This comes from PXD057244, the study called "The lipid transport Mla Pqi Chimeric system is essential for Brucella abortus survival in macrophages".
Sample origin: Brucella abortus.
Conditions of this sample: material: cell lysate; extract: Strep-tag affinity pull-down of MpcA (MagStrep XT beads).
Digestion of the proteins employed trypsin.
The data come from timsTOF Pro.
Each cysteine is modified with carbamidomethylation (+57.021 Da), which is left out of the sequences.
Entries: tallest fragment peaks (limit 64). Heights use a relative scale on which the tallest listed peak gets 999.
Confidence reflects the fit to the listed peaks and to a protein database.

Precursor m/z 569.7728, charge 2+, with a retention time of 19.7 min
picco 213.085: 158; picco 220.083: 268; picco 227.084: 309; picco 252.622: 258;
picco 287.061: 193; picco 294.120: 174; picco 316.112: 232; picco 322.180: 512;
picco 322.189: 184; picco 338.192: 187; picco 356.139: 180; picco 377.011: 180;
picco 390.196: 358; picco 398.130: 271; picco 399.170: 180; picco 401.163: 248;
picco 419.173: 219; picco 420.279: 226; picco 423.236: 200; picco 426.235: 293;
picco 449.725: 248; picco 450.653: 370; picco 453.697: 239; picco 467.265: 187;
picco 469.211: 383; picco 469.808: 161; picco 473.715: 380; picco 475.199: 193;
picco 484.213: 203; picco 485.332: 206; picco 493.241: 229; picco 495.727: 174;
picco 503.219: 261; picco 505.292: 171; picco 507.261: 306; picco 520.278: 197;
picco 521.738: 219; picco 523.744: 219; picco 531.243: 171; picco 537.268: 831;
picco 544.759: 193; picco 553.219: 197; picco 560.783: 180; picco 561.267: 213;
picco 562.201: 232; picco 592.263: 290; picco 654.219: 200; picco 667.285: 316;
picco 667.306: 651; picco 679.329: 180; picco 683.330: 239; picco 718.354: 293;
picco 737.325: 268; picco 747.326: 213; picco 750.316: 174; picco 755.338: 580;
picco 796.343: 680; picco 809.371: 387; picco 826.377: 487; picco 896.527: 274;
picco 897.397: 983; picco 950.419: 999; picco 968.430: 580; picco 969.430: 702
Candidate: GIATEEDTFR - 99%
Mods: none
Formula: C48H75N13O19
Calculated mass: 1137.5302 Da
Precursor mass error: +0.7 ppm
Protein: Hbd, 3-hydroxybutyryl-CoA dehydrogenase (hbd, Q57AT5)
Organism: Brucella abortus
Stretches of unproven order: G1-I2, E6-D7, F9-R10
Fragment assignments: y2 = 322.189; y3 = 423.236; parent-NH3²⁺ = 561.267; y5 = 667.306; y6 = 796.343; y7 = 897.397; y8-H2O = 950.419; y8 = 968.430; y8 13C = 969.430